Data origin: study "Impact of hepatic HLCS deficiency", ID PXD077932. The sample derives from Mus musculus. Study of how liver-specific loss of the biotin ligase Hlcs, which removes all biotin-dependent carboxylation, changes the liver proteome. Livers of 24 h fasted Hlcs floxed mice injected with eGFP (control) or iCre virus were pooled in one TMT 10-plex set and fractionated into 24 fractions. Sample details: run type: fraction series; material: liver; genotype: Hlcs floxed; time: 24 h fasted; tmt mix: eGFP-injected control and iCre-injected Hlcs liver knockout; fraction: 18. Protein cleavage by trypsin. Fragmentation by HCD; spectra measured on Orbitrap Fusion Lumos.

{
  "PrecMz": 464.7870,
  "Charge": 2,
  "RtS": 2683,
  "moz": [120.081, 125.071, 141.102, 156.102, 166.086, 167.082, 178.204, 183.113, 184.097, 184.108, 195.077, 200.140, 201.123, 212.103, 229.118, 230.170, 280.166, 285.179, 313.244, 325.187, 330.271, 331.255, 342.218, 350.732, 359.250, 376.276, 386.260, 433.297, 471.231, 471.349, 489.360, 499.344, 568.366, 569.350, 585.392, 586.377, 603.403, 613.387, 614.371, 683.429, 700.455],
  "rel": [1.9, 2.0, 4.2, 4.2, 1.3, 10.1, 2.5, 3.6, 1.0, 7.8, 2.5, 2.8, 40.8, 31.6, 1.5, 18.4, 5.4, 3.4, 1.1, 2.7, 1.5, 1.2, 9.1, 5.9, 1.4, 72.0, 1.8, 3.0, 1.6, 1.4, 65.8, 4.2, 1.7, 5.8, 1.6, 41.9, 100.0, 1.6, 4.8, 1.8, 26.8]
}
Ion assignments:
m/z 376.28: y1+ +K[+229.1629]
m/z 489.36: y2+ +I
m/z 212.10: b3+ +GPG
m/z 325.19: b4+ +I
m/z 359.25: y1-NH3+
m/z 471.35: y2-H2O+
m/z 586.38: y3-H2O+
m/z 700.46: y4-NH3+
m/z 350.73: y4-NH3++
m/z 184.11: a3+
m/z 201.12: internal ID-CO
m/z 229.12: internal ID
m/z 230.17: intact tag
First choice: GPGIDIK[+229.1629] (fairly confident)
Mods: a TMT 6/10/11-plex tag on K7
Bond coverage: 4 of 6
Source protein: AHNAK nucleoprotein (Ahnak, E9Q616)
Position in protein: 4194-4200
Taxon: Mus musculus
Observed mass: 927.559 Da